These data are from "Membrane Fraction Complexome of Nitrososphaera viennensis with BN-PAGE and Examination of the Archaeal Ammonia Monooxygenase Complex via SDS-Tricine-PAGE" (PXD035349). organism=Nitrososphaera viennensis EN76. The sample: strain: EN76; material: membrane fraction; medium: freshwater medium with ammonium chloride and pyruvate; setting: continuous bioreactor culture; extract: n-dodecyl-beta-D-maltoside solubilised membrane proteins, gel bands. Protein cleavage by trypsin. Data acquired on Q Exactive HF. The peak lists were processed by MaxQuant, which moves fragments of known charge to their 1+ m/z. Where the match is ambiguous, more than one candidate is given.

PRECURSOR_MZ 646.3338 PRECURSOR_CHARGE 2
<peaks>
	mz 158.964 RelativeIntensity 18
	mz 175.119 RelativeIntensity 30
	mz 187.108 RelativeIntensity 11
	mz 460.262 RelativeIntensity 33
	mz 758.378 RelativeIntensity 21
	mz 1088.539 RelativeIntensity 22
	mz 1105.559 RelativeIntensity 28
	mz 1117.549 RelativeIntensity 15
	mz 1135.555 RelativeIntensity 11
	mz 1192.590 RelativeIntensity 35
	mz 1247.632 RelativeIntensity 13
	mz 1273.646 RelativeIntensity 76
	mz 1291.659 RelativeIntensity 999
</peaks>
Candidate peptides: {"VSSGSVTVDRER": 0.90}
Modifications: none | Molecular formula: C51H90N18O21 | Calculated monoisotopic mass: 1290.6528 Da | Share of listed intensity explained: 91% | Backbone bonds with an ion: 4 of 11 | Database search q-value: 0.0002 | Protein match: Putative streptogramin lyase (NVIE_003330, A0A060HCR5) | Species: Nitrososphaera viennensis | Observed mass: 1290.653 Da
Peaks accounted for: y1 = 175.119; y3 = 460.262; y10 = 1105.559; y11 = 1192.590; b2 = 187.108; b11 = 1117.549; y6-NH3 = 758.378; y10-NH3 = 1088.539; precursor = 1291.659